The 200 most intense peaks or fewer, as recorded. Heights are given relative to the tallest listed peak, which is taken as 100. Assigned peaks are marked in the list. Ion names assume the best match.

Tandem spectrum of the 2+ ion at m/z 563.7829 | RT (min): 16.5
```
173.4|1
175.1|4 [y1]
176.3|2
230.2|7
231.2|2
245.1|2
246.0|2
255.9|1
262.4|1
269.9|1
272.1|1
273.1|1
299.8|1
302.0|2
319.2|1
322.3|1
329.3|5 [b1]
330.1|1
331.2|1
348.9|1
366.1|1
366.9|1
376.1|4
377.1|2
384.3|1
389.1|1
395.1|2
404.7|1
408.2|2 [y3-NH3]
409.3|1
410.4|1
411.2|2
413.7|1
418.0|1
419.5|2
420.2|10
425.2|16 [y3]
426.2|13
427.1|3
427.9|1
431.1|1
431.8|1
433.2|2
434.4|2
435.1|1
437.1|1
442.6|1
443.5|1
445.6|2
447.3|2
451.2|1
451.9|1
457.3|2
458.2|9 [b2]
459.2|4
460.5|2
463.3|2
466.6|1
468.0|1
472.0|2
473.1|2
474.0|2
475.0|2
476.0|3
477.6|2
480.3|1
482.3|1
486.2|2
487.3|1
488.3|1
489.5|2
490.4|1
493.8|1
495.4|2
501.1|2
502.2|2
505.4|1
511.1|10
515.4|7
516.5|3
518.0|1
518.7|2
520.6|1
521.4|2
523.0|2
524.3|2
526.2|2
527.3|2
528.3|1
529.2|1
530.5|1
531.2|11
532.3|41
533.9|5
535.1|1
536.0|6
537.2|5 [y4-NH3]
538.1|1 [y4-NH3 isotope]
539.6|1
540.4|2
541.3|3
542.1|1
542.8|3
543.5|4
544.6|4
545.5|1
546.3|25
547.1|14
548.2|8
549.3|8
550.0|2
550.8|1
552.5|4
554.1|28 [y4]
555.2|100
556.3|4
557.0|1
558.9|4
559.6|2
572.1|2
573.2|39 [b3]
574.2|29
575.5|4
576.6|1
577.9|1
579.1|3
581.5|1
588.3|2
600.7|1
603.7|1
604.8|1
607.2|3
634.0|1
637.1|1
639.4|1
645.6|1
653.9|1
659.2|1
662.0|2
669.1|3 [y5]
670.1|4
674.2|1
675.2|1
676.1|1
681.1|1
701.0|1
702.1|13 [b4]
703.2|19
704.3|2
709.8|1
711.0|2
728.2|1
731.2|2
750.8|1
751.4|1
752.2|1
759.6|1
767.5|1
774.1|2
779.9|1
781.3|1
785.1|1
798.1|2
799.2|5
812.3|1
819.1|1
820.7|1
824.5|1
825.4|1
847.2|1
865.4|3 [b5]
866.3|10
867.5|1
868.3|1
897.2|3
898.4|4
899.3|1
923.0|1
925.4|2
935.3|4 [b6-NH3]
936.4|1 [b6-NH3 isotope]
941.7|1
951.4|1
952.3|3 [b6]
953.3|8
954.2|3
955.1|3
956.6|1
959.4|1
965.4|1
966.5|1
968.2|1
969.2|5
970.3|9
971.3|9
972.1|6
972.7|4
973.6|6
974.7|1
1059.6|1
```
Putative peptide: [+229.1629]-VQ[+0.9840]DEYSR
Probability: 98%
Precursor mass error: +0.7 ppm | Matched intensity: 18% | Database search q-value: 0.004 | Precursor neutral mass: 1125.551 Da | Order taken from the database: none

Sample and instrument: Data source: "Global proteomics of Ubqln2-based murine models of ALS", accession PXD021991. Organisms in this study: Homo sapiens and Mus musculus. Recorded for this sample: material: hippocampus; tmt channels: Ubqln2 knockout and wild type littermates mixed; method: TMT10-plex SPS-MS3, Orbitrap Fusion; fraction: 6. enzyme=trypsin. The data were collected using CID fragmentation. Expect fragment mass errors of up to 0.5 m/z.